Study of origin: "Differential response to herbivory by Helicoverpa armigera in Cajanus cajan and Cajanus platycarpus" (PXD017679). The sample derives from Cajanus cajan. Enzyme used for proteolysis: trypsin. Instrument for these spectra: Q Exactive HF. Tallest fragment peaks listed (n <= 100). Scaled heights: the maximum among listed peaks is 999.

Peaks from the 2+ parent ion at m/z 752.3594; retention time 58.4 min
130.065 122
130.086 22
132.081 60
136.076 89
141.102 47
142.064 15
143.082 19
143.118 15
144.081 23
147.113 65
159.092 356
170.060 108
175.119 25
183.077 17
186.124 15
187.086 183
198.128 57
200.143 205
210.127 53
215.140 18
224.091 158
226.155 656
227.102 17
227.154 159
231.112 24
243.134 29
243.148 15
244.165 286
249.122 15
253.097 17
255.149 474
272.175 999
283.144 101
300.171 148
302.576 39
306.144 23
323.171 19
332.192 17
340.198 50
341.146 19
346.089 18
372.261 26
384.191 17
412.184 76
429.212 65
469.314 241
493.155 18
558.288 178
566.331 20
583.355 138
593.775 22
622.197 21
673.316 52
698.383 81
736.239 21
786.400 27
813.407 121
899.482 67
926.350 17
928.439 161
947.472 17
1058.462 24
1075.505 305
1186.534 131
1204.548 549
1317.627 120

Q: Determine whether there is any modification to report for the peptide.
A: Negative.

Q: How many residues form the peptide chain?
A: 12 amino acid residues.

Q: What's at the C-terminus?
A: K (lysine).

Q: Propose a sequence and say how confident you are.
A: WIEFDDDNPKPK
P(correct): 99%
Other possibilities: none found

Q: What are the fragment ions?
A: 147.113 -> y1; 244.165 -> y2; 372.261 -> y3; 469.314 -> y4; 583.355 -> y5; 698.383 -> y6; 813.407 -> y7; 928.439 -> y8; 1075.505 -> y9; 1204.548 -> y10; 1317.627 -> y11; 300.171 -> b2; 429.212 -> b3; 130.086 -> y1-NH3; 226.155 -> y2-H2O; 566.331 -> y5-NH3; 1186.534 -> y10-H2O; 593.775 -> y10-H2O^2; 272.175 -> a2; 215.140 -> int IE-CO; 243.134 -> int IE; 340.198 -> int NPK; 346.089 -> int DDD; 493.155 -> int FDDD; 159.092 -> W immonium

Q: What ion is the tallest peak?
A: The ion a2 accounts for m/z 272.175: the first 2 residues (WI), charge 1+, minus CO.

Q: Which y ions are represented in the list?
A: y1, y2, y3, y4, y5, y6, y7, y8, y9, y10 and y11.

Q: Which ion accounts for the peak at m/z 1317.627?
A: The peak at m/z 1317.627 is assigned to y11, which represents the last 11 residues (IEFDDDNPKPK), charge 1+.

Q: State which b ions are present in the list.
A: b2 and b3.